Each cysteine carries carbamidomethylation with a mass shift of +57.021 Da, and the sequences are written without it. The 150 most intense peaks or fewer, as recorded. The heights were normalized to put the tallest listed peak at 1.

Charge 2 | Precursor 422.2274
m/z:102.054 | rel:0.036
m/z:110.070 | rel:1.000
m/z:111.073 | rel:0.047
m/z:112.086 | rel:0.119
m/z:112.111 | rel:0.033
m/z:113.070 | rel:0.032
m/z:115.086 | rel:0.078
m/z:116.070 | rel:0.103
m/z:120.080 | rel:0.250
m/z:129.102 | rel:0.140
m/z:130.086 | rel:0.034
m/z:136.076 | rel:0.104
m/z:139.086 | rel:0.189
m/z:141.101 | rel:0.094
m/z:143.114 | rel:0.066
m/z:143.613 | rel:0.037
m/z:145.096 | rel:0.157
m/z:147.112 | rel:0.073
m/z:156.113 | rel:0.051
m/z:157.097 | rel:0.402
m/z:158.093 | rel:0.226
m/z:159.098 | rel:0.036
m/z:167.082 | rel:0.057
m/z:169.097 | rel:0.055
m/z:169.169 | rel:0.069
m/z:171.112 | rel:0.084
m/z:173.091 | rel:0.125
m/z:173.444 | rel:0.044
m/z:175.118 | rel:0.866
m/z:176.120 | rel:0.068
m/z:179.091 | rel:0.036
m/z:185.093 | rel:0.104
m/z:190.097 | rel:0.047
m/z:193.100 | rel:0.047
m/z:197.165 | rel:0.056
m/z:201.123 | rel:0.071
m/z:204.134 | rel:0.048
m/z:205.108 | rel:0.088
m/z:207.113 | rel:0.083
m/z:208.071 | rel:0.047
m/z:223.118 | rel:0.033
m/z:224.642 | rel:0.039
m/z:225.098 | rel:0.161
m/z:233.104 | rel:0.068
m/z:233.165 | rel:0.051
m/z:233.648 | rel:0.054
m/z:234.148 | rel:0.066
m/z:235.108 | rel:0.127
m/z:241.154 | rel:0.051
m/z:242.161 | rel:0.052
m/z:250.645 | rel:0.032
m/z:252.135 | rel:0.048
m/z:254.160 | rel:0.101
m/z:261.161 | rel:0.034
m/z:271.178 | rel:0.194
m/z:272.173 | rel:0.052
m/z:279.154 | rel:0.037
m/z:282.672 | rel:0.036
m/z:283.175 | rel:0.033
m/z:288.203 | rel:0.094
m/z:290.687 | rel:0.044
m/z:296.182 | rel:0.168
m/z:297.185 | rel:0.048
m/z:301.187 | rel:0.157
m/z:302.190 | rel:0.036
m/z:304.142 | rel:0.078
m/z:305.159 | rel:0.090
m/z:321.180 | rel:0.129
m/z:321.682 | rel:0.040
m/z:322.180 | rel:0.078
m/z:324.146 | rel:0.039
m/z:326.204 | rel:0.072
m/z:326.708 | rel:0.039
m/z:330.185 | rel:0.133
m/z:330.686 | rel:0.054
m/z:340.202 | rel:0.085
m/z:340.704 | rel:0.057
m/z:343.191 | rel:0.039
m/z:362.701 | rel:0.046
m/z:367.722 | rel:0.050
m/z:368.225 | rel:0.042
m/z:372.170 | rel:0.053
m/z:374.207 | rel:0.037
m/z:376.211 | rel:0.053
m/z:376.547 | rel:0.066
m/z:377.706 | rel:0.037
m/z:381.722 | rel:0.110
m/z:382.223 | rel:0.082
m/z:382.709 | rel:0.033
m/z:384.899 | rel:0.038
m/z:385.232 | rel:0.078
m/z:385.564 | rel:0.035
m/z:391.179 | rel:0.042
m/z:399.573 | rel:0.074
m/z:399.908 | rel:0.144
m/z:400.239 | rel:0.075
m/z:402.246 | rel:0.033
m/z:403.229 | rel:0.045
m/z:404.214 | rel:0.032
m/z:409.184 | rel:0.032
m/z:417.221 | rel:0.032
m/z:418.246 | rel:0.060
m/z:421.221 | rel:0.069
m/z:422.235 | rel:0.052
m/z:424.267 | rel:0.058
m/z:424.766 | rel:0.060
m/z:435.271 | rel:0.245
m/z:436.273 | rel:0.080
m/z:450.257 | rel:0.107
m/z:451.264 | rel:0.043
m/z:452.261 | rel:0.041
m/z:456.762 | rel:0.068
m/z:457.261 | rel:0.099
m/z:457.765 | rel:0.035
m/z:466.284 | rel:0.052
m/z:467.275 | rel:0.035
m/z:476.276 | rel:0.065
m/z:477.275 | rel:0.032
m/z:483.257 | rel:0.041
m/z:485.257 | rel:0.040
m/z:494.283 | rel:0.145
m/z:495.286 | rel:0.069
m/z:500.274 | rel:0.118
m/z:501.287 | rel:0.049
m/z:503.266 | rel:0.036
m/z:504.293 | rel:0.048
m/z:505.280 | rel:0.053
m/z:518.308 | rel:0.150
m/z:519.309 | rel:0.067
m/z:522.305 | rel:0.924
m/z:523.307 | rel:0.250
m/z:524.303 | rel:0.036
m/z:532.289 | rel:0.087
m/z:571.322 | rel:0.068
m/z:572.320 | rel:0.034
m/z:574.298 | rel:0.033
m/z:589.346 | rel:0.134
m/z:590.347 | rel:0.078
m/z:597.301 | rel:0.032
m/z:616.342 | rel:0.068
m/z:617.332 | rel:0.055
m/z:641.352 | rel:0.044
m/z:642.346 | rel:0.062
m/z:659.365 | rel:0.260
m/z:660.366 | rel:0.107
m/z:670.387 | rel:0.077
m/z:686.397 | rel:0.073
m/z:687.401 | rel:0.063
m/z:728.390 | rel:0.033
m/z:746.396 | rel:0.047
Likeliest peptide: (+26.02)-ASHSFLR (confidence 0.90)
Mods: an acetaldehyde adduct on the N-terminus; Matched intensity: 47%; From protein: Beta-soluble NSF attachment protein (Napb, P28663); Location: 23-29; Protein's organism: Mus musculus; Neutral mass: 842.440 Da; Stretches of unproven order: none
Peaks accounted for:
175.118: y1
288.203: y2
435.271: y3
522.305: y4
659.365: y5
330.185: y5²⁺
746.396: y6
185.093: b2
409.184: b4
158.093: y1-NH3
271.178: y2-NH3
418.246: y3-NH3
504.293: y4-H2O
505.280: y4-NH3
641.352: y5-H2O
321.180: y5-H2O²⁺
728.390: y6-H2O
167.082: b2-H2O
304.142: b3-H2O
157.097: a2
207.113: int. SF-CO
225.098: int. SH
233.165: int. FL-CO
235.108: int. SF
261.161: int. FL
372.170: int. HSF
110.070: Imm-H
112.086: Imm-R-NH3
120.080: Imm-F
111.073: Imm-H 13C
159.098: y1-NH3 13C
176.120: y1 13C
321.682: y5-H2O²⁺ 13C
330.686: y5²⁺ 13C
436.273: y3 13C
523.307: y4 13C
660.366: y5 13C

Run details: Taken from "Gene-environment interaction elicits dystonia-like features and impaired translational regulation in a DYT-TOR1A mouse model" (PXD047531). Sample species: Mus musculus. Sample conditions: material: cerebral cortex; treatment: naive (no nerve injury); fraction: 5. Protease for the digest: trypsin. Note that the data were acquired on Orbitrap Fusion with HCD fragmentation.